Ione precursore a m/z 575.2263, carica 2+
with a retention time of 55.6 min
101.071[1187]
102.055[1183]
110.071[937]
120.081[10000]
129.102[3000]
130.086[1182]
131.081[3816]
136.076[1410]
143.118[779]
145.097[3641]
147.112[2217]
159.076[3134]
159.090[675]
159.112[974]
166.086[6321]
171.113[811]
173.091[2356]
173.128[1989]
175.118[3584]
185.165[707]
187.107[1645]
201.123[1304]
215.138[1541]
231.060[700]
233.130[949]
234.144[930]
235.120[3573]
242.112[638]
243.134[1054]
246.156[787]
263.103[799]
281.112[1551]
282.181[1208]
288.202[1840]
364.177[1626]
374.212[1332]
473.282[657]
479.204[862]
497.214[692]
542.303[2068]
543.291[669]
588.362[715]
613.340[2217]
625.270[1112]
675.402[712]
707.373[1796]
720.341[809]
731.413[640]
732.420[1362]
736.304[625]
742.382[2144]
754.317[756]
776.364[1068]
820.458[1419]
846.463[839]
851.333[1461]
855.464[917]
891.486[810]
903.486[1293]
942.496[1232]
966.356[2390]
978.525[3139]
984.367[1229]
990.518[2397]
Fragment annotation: {"immonium F": 120.081, "y1": 166.086, "b2": 235.120, "b8-H2O": 966.356, "b3-H2O": 364.177, "y2": 281.112, "b7-H2O": 851.333, "b8": 984.367, "immonium Q": 101.071, "immonium E": 102.055, "b5": 625.270, "immonium H": 110.071, "b4-H2O": 479.204, "y2-H2O": 263.103, "b6": 754.317, "b4": 497.214, "b6-H2O": 736.304}
Hits:
  HPFDQEDDF (firm)
PTMs: none
Theoretical neutral mass: 1148.4411 Da
Bond coverage: 6 of 8
Observed mass: 1148.438 Da

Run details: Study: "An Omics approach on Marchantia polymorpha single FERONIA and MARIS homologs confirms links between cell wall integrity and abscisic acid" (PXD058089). The sample was obtained from Marchantia polymorpha. Recorded for this sample: run type: fraction series; material: thallus with rhizoids; pooled conditions: Tak-1, Tak-2, Mpfer-1, Mpmri-1; extract: strong cation exchange fractionation; fraction: SCX fraction 6. For digestion, trypsin was used. These are HCD spectra acquired on Q Exactive Plus.